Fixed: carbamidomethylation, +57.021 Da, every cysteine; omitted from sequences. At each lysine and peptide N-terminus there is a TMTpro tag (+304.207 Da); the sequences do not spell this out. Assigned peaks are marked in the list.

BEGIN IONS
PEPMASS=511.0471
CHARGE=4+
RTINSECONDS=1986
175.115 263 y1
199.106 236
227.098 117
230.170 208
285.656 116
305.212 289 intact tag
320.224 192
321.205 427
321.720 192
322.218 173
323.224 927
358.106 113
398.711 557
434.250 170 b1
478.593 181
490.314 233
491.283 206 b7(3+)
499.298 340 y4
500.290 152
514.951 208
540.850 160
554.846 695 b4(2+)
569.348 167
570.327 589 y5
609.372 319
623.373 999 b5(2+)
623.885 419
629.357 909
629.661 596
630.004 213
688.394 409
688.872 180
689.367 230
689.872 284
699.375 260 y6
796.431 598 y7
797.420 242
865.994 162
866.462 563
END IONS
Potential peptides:
#1 ELKEHPEAPVQR 90%
Calculated mass: 2040.1613 Da; Error: -1.0 ppm; Bond coverage: 7 of 11; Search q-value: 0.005; Protein's organism: Homo sapiens

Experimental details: The study covers Homo sapiens and Bos taurus. The sample: strain: Expi293; material: cell line tryptic peptides; treatment: Tris quench. Protease: trypsin. Tandem mass spectra were obtained on Orbitrap Ascend by means of HCD fragmentation.